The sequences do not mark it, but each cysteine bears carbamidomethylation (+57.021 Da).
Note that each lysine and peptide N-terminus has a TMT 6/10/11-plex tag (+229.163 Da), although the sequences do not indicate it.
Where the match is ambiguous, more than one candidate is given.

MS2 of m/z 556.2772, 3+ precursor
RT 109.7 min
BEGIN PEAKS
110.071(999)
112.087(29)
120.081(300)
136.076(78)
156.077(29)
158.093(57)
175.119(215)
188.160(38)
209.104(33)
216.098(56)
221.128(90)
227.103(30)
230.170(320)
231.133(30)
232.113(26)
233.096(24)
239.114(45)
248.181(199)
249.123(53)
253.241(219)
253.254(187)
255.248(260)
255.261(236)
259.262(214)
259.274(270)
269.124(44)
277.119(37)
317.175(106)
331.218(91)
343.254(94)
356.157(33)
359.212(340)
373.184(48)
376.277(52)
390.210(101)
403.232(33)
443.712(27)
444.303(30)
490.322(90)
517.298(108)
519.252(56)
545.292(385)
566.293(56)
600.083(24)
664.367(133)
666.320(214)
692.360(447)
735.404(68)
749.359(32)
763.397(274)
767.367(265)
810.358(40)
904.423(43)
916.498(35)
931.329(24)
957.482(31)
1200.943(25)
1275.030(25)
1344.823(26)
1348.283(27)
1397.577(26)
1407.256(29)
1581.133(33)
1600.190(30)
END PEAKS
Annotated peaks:
110.071 imm. H
692.360 b3
545.292 b2
359.212 b1
230.170 tag ion
120.081 imm. F
763.397 b4
767.367 y6
175.119 y1
666.320 y5
664.367 a3
517.298 a2
390.210 y3
331.218 a1
221.128 internal TF-CO
735.404 a4
158.093 y1-NH3
519.252 y4
216.098 internal SQ
249.123 internal TF
373.184 y3-NH3
239.114 internal HT
904.423 y7
277.119 internal FE
209.104 internal AH
749.359 y6-H2O
112.087 imm. R-NH3
443.712 y7-H2O^2
ID: EWFAHTFESQR
Confidence: 99%
Modified residues: only the fixed ones | Formula: C74[13C]4H108N19[15N]O21 | Mass error: -0.3 ppm | Explained intensity: 64% | Bonds covered: 9 of 10

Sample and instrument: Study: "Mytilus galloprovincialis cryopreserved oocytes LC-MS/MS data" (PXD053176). Species sampled: Mytilus galloprovincialis. The sample: material: oocytes; multiplexed conditions: seawater control, DMSO 1.5 M, ethylene glycol 1.5 M, each cryoprotectant with flash freezing or monitored slow freezing; fraction: 5. The protein sample was treated with trypsin for digestion. Acquisition instrument: LTQ Orbitrap Elite.